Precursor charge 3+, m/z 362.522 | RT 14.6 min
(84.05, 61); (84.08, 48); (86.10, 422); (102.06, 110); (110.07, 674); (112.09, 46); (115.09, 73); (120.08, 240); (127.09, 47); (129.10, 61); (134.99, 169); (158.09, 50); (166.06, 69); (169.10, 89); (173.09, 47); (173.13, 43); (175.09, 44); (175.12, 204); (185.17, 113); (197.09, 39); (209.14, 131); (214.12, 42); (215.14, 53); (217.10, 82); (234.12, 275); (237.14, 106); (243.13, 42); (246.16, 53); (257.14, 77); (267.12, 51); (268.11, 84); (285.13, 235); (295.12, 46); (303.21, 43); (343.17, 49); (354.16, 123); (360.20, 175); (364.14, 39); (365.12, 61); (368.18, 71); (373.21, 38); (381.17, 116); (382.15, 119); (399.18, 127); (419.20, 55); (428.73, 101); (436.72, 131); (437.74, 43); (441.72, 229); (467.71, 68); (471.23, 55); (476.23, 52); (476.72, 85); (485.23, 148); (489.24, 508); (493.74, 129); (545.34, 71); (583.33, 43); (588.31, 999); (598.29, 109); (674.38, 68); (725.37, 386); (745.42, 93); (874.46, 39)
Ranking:
#1 VNFHVENAR, near certain, 99%
Modifications: none
Elemental formula: C47H72N16O14
Calculated monoisotopic mass: 1084.5414 Da
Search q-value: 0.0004
From protein: DNA-directed RNA polymerase subunit alpha (rpoA, A0A0S4KU95)
Position in protein: 197-205
Taxon: Candidatus Nitrospira
Assignments: 175.12 [y_1], 246.16 [y_2], 360.20 [y_3], 489.24 [y_4], 588.31 [y_5], 725.37 [y_6], 436.72 [y_7++], 493.74 [y_8++], 214.12 [b_2], 158.09 [y_1-NH3], 471.23 [y_4-H2O], 485.23 [y_8-NH3++], 197.09 [b_2-NH3], 343.17 [b_3-H2O], 209.14 [int(HV-CO)], 237.14 [int(HV)], 257.14 [int(FH-CO)], 285.13 [int(FH)], 399.18 [int(NFH)], 84.05 [E-H2O immonium], 102.06 [E immonium], 110.07 [H immonium], 112.09 [R-NH3 immonium], 120.08 [F immonium]
Likely also present: VIEAELERK, charge 3, m/z 362.88; its peaks: 303.21 [y_2], 545.34 [y_4], 674.38 [y_5], 745.42 [y_6], 874.46 [y_7]

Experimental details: Species sampled: Candidatus Nitrospira inopinata. Enzyme: trypsin. Instrument: Q Exactive HF; fragmentation: HCD.